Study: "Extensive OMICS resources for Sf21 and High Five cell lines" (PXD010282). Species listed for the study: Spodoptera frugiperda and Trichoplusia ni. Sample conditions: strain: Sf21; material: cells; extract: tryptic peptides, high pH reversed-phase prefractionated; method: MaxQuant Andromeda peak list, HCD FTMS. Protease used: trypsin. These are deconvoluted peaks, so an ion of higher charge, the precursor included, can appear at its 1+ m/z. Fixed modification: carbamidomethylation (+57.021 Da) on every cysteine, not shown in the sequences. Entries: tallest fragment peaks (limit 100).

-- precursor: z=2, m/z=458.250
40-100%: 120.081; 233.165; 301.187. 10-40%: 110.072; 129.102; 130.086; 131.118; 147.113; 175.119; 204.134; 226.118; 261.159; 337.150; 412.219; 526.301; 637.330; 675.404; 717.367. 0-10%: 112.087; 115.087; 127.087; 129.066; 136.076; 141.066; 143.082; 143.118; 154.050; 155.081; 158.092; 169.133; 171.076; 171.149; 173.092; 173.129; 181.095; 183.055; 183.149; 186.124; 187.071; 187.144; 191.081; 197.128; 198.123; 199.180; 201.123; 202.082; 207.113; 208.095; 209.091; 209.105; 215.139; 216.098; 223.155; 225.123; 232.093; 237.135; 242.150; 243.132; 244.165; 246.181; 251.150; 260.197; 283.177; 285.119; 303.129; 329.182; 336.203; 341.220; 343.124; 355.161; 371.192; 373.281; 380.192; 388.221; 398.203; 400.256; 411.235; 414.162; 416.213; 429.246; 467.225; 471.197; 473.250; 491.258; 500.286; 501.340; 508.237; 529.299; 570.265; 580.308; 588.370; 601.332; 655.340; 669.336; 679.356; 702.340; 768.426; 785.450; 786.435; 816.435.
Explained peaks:
m/z 147.113: y1 +K
m/z 204.134: y2 +G
m/z 301.187: y3 +P
m/z 429.246: y4 +Q
m/z 526.301: y5 +P
m/z 655.340: y6 +E
m/z 768.426: y7 +I
m/z 261.159: b2 +FI
m/z 129.102: y1-H2O
m/z 130.086: y1-NH3
m/z 186.124: y2-H2O
m/z 283.177: y3-H2O
m/z 411.235: y4-H2O
m/z 412.219: y4-NH3
m/z 637.330: y6-H2O
m/z 233.165: a2
m/z 127.087: PG-CO internal
m/z 155.081: PG internal
m/z 198.123: PQ-CO internal
m/z 215.139: IE-CO internal
m/z 225.123: IE-H2O internal
m/z 226.118: PQ internal
m/z 243.132: IE internal
m/z 337.150: EPQ-H2O internal
m/z 355.161: EPQ internal
m/z 380.192: PQPG internal
m/z 120.081: imm. F
Likeliest peptide: FIEPQPGK
Probability: 0.99
PTMs: none
Formula: C43H66N10O12
Explained intensity: 64%
Backbone bonds with an ion: 7 of 7
Precursor neutral mass: 914.485 Da
Order not fixed by the main ion series: none